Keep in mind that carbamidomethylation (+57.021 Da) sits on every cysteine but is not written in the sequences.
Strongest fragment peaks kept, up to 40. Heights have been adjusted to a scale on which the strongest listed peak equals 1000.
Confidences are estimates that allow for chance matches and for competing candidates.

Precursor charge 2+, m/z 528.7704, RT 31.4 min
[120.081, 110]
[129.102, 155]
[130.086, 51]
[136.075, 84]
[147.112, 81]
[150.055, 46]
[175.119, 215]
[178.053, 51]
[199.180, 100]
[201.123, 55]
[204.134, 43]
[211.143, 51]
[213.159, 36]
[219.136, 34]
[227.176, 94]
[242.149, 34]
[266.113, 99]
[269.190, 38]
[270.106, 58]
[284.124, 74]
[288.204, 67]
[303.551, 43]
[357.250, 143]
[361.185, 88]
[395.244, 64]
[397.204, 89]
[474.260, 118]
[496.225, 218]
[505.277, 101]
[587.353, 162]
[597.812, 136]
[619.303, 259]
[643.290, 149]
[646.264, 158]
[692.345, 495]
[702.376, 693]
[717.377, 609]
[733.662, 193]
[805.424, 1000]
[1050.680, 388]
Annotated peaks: 175.119 [y1 +R] | 361.185 [y3 +AD] | 474.260 [y4 +L] | 587.353 [y5 +L] | 702.376 [y6 +D] | 284.124 [b3 +EGP] | 266.113 [b3-H2O]
Hits:
1. EGPADLLADR (99%)
Elemental formula: C44H73N13O17
Monoisotopic mass: 1055.5247 Da
Precursor mass error: +1.4 ppm
Bond coverage: 6 of 9
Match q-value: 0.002
Protein match: Leucine--tRNA ligase (CHLRE_06g293582v5, A0A2K3DQF5)
Residues: 176-185
Protein's organism: Chlamydomonas reinhardtii
Neutral mass: 1055.526 Da

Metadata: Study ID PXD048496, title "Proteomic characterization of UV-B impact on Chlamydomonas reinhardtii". This sample is of Chlamydomonas reinhardtii origin. Recorded for this sample: material: cells, membrane-enriched pellet; treatment: UV-B; time: 16 h; medium: High Salt Medium. Digestion: trypsin. These spectra were measured on Q Exactive HF.